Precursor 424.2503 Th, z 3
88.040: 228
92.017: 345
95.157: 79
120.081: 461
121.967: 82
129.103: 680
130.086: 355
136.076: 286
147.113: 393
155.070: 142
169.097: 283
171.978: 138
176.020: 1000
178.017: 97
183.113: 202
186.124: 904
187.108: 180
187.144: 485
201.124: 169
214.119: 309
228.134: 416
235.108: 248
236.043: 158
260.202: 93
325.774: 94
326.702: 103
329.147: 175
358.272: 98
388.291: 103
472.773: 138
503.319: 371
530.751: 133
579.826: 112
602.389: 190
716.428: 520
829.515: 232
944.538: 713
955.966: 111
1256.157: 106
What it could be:
1. INVDLNVDKLK | 0.99
Chemical formula: C56H99N15O18; Precursor error: -0.1 ppm; Cleavages seen: 8 of 10; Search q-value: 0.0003; Taxon: Flavobacterium johnsoniae
Fragment annotation: 147.113 y1; 388.291 y3; 503.319 y4; 602.389 y5; 716.428 y6; 829.515 y7; 944.538 y8; 472.773 y8²⁺; 228.134 b2; 129.103 y1-H2O; 130.086 y1-NH3; 329.147 int(NVD); 88.040 Imm-D

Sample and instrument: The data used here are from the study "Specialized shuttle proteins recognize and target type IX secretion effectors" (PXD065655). The sample comes from Flavobacterium johnsoniae. Experimental condition: strain: CJ1827 (streptomycin-resistant derivative of ATCC 17061); material: cell lysate; medium: Casitone Yeast Extract (CYE); extract: anti-GFP co-immunoprecipitation after DSSO cross-linking. The proteins had been digested by trypsin. Recorded on Q Exactive Plus. Fragments with a clear isotope pattern were recalculated as singly charged ions.